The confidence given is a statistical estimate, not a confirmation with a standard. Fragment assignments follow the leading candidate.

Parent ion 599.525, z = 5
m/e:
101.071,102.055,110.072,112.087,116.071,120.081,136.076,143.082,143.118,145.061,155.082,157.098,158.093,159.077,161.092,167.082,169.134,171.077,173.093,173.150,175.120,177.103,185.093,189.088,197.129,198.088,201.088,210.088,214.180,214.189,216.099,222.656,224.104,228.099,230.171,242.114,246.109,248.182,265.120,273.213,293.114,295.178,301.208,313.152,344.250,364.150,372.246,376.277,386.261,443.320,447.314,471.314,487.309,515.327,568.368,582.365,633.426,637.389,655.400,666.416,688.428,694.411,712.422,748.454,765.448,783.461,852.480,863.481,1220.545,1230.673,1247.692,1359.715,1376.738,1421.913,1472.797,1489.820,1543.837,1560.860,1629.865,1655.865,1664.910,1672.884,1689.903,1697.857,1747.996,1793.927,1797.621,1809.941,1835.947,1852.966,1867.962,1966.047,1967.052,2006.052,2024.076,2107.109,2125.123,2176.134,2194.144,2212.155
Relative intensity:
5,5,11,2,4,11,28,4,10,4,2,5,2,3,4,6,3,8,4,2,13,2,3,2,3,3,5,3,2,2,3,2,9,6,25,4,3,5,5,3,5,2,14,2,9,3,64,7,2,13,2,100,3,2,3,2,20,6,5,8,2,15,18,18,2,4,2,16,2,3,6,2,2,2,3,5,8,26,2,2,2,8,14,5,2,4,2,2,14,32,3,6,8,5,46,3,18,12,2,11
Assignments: imm. E (102.055), imm. R-NH3 (112.087), imm. Y (136.076), internal SG (145.061), internal PS-CO (157.098), y1-NH3+ (158.093), internal AS (159.077), internal ST-CO (161.092), internal PS-H2O (167.082), internal VP-CO (169.134), internal ST-H2O (171.077), internal EA-CO (173.093), y1+ (175.120), internal PS (185.093), internal ST (189.088), internal VP (197.129), internal SGA-H2O (198.088), internal EA (201.088), internal SGA (216.099), internal PSG-H2O (224.104), internal STG-H2O (228.099), whole tag (230.171), internal PSG (242.114), internal STG (246.109), internal YE-CO (265.120), a1+ (273.213), internal YE (293.114), b1+ (301.208), internal PSGA (313.152), a2+ (344.250), internal YEA (364.150), b2+ (372.246), a3+ (443.320), b3+ (471.314), b4+ (568.368), y3+ (633.426), b5-H2O+ (637.389), b5+ (655.400), b6-H2O+ (694.411), b6+ (712.422), y4+ (748.454), b7-H2O+ (765.448), b7+ (783.461), b8-H2O+ (852.480), y5+ (863.481), y8-NH3+ (1230.673), y8+ (1247.692), b22++ (1359.715), y9+ (1376.738), y10-NH3+ (1472.797), y10+ (1489.820), y11-NH3+ (1543.837), y11+ (1560.860), y12-NH3+ (1672.884), y12+ (1689.903), y13-NH3+ (1835.947), y13+ (1852.966), y14+ (1966.047), y14+ iso1 (1967.052), y15-NH3+ (2006.052), y16-NH3+ (2107.109), y17-NH3+ (2194.144)
Suggested sequence: [TMT6plex]-AAVPSGASTGIYEALELRDN[Deamidated]DK[TMT6plex]TR (0.99)
Modified residues: a TMT 6/10/11-plex tag on the N-terminus, deamidation on N20 and a TMT 6/10/11-plex tag on K22
Matched intensity: 75%
Protein match: Alpha-enolase (ENO1, P06733)
Residues: 33-56
Organism: Homo sapiens
Neutral mass: 2992.589 Da

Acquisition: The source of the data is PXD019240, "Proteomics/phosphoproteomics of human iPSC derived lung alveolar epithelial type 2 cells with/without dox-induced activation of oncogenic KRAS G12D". Derived from Homo sapiens. Sample conditions: strain: iPSC line with NKX2-1 GFP and SFTPC tdTomato reporters; material: iPSC-derived alveolar epithelial type 2 cells; genotype: doxycycline-inducible KRAS G12D in AAVS1; extract: whole proteome; tmt mix: doxycycline vs vehicle. Peptides were produced with trypsin as the protease. Spectrometer: Q Exactive HF-X. Note that fragments of known charge are reported as if singly charged.